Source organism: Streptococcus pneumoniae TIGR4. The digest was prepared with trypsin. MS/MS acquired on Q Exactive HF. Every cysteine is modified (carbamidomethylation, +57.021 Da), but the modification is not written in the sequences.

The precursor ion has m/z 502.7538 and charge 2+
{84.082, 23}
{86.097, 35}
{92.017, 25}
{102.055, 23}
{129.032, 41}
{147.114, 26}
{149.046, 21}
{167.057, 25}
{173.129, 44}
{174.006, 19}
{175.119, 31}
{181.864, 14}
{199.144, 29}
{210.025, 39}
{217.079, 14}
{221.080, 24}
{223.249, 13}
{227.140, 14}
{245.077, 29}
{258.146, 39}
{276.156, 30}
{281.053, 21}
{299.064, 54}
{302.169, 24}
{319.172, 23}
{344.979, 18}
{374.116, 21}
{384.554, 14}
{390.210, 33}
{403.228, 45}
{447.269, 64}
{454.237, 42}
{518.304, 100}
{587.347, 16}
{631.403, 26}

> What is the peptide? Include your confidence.
  EDELAGSRK (0.95)

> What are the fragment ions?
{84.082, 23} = imm K-NH3
{86.097, 35} = imm L/I
{92.017, 25} = ?
{102.055, 23} = a1
{129.032, 41} = ?
{147.114, 26} = y1
{149.046, 21} = ?
{167.057, 25} = ?
{173.129, 44} = ?
{174.006, 19} = ?
{175.119, 31} = ?
{181.864, 14} = ?
{199.144, 29} = ?
{210.025, 39} = ?
{217.079, 14} = a2
{221.080, 24} = ?
{223.249, 13} = ?
{227.140, 14} = ?
{245.077, 29} = b2
{258.146, 39} = ?
{276.156, 30} = ?
{281.053, 21} = ?
{299.064, 54} = ?
{302.169, 24} = ?
{319.172, 23} = ?
{344.979, 18} = ?
{374.116, 21} = b3
{384.554, 14} = ?
{390.210, 33} = ?
{403.228, 45} = ?
{447.269, 64} = y4
{454.237, 42} = ?
{518.304, 100} = y5
{587.347, 16} = ?
{631.403, 26} = ?

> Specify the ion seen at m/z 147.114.
Identity of m/z 147.114: y1 - the last residue (K), charge 1+.

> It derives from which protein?
ATP synthase subunit b (atpF, P0A2Z2), residues 67 to 75.

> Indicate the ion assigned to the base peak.
Ion y5 is the peak at m/z 518.304: the last 5 residues (AGSRK), charge 1+.

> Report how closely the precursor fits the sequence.
The computed m/z is 502.7540; the error is therefore -0.4 ppm.